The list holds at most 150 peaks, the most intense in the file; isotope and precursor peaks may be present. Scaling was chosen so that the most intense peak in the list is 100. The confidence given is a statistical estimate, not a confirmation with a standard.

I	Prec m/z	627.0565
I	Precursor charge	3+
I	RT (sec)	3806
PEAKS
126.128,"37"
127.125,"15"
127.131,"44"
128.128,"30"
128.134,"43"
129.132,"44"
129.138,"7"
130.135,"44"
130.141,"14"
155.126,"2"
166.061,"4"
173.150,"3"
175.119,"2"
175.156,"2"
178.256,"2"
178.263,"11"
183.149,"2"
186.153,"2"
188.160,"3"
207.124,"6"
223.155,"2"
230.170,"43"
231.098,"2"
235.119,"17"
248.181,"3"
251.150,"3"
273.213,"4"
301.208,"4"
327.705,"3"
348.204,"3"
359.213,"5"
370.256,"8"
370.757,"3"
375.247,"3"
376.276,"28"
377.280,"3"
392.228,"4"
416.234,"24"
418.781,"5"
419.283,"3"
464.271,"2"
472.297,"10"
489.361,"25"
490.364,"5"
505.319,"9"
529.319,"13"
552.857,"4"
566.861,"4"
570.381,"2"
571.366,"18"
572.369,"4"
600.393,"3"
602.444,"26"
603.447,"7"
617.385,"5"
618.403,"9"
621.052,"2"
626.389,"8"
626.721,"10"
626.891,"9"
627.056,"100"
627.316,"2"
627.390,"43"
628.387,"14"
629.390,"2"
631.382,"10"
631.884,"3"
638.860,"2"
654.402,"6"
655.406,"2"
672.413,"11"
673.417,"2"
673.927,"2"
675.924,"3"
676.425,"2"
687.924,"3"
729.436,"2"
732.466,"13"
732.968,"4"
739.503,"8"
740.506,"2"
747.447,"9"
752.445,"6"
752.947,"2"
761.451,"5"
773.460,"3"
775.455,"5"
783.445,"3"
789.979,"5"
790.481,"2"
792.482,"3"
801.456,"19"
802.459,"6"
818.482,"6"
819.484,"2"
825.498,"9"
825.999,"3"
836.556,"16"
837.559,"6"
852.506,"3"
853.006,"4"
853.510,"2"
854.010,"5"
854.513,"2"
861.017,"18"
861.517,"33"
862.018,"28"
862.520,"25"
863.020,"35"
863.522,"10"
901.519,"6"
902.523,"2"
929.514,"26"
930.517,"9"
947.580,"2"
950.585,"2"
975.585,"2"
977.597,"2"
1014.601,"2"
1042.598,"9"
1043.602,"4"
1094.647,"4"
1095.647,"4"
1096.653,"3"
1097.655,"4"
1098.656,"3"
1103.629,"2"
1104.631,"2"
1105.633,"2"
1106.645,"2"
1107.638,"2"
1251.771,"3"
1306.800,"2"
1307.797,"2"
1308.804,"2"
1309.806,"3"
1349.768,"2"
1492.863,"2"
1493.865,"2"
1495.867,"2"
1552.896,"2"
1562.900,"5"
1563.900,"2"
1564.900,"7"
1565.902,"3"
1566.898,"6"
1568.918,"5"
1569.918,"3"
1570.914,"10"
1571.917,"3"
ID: (tmt)-ADLVFK(tmt)EIEK(tmt) [near certain]
Modified residues: a TMT 6/10/11-plex tag on the N-terminus, a TMT 6/10/11-plex tag on K6 and a TMT 6/10/11-plex tag on K10; Calculated mass: 1878.1435 Da; Mass error: +2.2 ppm; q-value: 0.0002; Order taken from the database: none
Assigned peaks: y1 = 376.276, y2 = 505.319, y3 = 618.403, y4 = 747.447, y5²⁺ = 552.857, y6 = 1251.771, y7²⁺ = 675.924, y8²⁺ = 732.466, y9²⁺ = 789.979, b1 = 301.208, b2 = 416.234, b3 = 529.319, b5 = 775.455, b6²⁺ = 566.861, b7²⁺ = 631.382, b8²⁺ = 687.924, b9²⁺ = 752.445, y3-H2O = 600.393, y4-H2O = 729.436, y6-H2O²⁺ = 617.385, a1 = 273.213, prec-H2O³⁺ = 621.052, prec³⁺ = 627.056, cleaved tag = 230.170, reporter = 126.128, reporter = 127.125, reporter = 127.131, reporter = 128.128, reporter = 128.134, reporter = 129.132, reporter = 129.138, reporter = 130.135, reporter = 130.141, y1 13C = 377.280, prec³⁺ 13C = 627.390, b7²⁺ 13C = 631.884, y7²⁺ 13C = 676.425, y8²⁺ 13C = 732.968, b9²⁺ 13C = 752.947, y9²⁺ 13C = 790.481
Probably mixed in: (tmt)-ELVTEQLPHLLK(tmt), 3+, precursor 626.72. Ions: b2 = 472.297, y2 = 489.361, b3 = 571.366, y3 = 602.444, b4 = 672.413, y4 = 739.503, b5 = 801.456, y5 = 836.556, b6 = 929.514, b7 = 1042.598, y9 = 1307.797

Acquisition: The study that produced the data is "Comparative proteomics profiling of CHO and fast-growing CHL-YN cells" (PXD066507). Sample source (organism): Cricetulus griseus. The study compares the proteomes of antibody-producing Chinese hamster lung (CHL-YN) cells, antibody-producing CHO-K1 cells and Chinese hamster lung tissue. The aim is to find which features of the fast-growing CHL-YN host come from the tissue and which are unique to the cell line. Biological triplicates of each group were TMT10plex-labelled, pooled and fractionated into 24 fractions, so each run holds all groups. Sample details: tmt channels: CHO-K1-IgG cells, CHL-YN-IgG cells, lung tissue (triplicates); fraction: 12. Enzyme: trypsin. Fragmentation by HCD; spectra measured on Orbitrap Fusion Lumos.